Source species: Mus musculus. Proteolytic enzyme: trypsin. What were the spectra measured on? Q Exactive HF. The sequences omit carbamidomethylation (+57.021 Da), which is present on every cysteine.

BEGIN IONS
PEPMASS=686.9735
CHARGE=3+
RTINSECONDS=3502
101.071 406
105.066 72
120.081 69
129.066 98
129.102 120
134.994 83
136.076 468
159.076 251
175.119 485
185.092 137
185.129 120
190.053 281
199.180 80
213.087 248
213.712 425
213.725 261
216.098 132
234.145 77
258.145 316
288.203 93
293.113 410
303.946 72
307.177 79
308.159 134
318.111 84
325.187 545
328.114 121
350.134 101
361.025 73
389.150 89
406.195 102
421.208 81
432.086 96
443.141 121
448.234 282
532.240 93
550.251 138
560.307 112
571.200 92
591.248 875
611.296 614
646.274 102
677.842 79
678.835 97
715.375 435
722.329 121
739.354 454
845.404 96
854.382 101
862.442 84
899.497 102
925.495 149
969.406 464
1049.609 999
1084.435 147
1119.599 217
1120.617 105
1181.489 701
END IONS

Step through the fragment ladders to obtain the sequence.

Precursor m/z = 686.9735, charge = 3+, neutral mass = 2057.899 Da.

y series read C-terminus first; origin at water plus a proton (19.018):
y1 175.119: +156.101 = R
y2 288.203: +113.084 = L/I
y3 448.234: +160.031 = C(+57.02)
y4 611.296: +163.062 = Y
y5 739.354: +128.058 = Q
y6 854.382: +115.028 = D
y7 969.406: +115.024 = D
y8 1084.435: +115.029 = D
y9 1181.489: +97.054 = P
MH+ exceeds the last y ion by 877.42, corresponding to an unread stretch

b series (read from the N-terminus; start 1.007, a proton):
b2 159.076: +158.069 = possibly A + S, or G + T (order not shown)
b3 258.145: +99.069 = V
b4 421.208: +163.063 = Y
b5 550.251: +129.043 = E

Between the cleavages of b 550.251 and y 1181.489, by the precursor mass: 328.17 = an unread stretch

Together the steps give [158.069]VYE[328.17]PDDDQYCLR, with each open stretch written as its mass. L = Leu or Ile.

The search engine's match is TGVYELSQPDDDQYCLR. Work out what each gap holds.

TG accounts for the 158.069 gap (calc. 158.069).
LSQ accounts for the 328.17 gap (calc. 328.175).
The whole peptide comes to 2057.900 Da, against 2057.899 measured.

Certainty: near certain
Marked peaks:
175.119: y1
288.203: y2
448.234: y3
611.296: y4
739.354: y5
854.382: y6
969.406: y7
1084.435: y8
1181.489: y9
591.248: y9^2
159.076: b2
258.145: b3
421.208: b4
550.251: b5
722.329: y5-NH3
646.274: y10-H2O^2
532.240: b5-H2O
185.092: int PD-CO
213.087: int PD
216.098: int SQ
293.113: int YE
328.114: int PDD
406.195: int YEL
443.141: int PDDD
571.200: int PDDDQ
101.071: Q immonium
136.076: Y immonium